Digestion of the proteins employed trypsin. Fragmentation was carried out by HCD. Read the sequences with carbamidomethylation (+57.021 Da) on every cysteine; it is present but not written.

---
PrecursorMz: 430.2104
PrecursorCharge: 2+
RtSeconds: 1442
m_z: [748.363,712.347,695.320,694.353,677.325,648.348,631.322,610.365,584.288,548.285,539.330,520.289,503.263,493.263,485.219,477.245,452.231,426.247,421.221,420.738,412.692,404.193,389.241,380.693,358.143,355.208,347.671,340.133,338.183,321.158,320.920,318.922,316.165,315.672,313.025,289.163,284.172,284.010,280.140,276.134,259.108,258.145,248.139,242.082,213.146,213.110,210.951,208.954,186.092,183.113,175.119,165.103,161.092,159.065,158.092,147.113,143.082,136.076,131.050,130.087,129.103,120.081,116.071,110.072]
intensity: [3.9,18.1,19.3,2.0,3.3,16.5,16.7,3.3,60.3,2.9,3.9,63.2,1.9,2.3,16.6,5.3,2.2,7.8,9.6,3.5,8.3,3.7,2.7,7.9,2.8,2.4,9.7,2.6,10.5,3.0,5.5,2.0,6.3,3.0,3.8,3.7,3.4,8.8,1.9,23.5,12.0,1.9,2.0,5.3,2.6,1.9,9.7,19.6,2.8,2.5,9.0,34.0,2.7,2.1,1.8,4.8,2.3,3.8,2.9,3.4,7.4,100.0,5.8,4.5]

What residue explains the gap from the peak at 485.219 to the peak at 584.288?
Subtraction gives 99.069, which matches the residue mass of valine (V) (99.068).

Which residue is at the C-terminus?
Arginine [R].

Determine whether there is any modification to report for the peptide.
Yes, this peptide has oxidation on M4.

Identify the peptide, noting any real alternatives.
  FQVM[Oxidation]YR	almost certain

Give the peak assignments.
175.119 y1; 338.183 y2; 485.219 y3; 584.288 y4; 712.347 y5; 276.134 b2; 158.092 y1-NH3; 321.158 y2-NH3; 421.221 y3-CH4SO; 520.289 y4-CH4SO; 648.348 y5-CH4SO; 695.320 y5-NH3; 259.108 b2-NH3; 248.139 a2; 120.081 Imm-F; 136.076 Imm-Y

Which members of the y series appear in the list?
y1, y2, y3, y4 and y5.

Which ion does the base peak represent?
The annotation at m/z 120.081 is Imm-F, which stands for the immonium ion of phenylalanine.

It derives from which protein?
Transforming growth factor-beta receptor-associated protein 1 (TGFBRAP1, Q8WUH2), residues 345 to 350.

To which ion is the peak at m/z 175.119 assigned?
m/z 175.119 represents y1, namely the last residue (R), charge 1+.